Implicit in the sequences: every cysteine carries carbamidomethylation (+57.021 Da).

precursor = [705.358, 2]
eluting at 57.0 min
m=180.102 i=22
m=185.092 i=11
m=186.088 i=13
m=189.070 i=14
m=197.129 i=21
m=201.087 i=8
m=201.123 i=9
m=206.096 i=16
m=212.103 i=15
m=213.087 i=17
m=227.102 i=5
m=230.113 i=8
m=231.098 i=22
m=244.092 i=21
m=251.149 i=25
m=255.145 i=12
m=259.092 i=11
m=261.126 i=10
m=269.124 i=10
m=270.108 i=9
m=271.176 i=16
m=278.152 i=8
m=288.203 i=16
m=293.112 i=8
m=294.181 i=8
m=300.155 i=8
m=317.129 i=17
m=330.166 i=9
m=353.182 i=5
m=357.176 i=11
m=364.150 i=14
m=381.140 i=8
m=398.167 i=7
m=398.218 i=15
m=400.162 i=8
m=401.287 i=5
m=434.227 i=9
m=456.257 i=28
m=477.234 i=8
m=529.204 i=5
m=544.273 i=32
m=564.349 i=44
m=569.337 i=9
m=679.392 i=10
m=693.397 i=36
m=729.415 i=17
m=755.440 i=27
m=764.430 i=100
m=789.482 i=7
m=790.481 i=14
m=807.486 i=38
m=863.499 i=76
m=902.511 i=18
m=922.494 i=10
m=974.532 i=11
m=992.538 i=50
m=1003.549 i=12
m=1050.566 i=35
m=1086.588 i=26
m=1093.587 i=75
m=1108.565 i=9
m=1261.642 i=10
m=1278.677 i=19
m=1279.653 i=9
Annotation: y2 = 288.203, y3 = 401.287, y4 = 564.349, y5 = 693.397, y6 = 764.430, y7 = 863.499, y8 = 992.538, y9 = 1093.587, y11 = 1278.677, b2 = 189.070, b3 = 317.129, y2-NH3 = 271.176, y8-H2O = 974.532, y11-NH3 = 1261.642, b4-H2O = 400.162, b5-H2O = 529.204, internal GQ = 186.088, internal AE = 201.087, internal QT-H2O = 212.103, internal TE-H2O = 213.087, internal QT = 230.113, internal TE = 231.098, internal EY = 293.112, internal EVA = 300.155, internal TEV = 330.166, internal AEY = 364.150, internal AEYL = 477.234
Ranked matches:
* MGQTEVAEYLLR (confidence 99%)
Monoisotopic mass: 1408.7021 Da | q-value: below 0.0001 | Residues the ladder does not order: L11-R12
Further peaks fit a co-eluting peptide: IM[Oxidation]M[Oxidation]TFSVIPSPR (2+, m/z 705.86): b2 = 261.126, y4 = 456.257, y5 = 569.337, y7 = 755.440, y8 = 902.511

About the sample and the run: The material is from Leishmania mexicana MHOM/GT/2001/U1103. Sample conditions: strain: MHOM/GT/2001/U1103 Cas9 T7; material: flagellar skeletons (axonemes) of promastigotes; genotype: parental (Cas9 T7); extract: detergent- and salt-insoluble flagellar skeleton fraction. Proteins were digested with trypsin. Fragmentation by HCD; spectra measured on Q Exactive.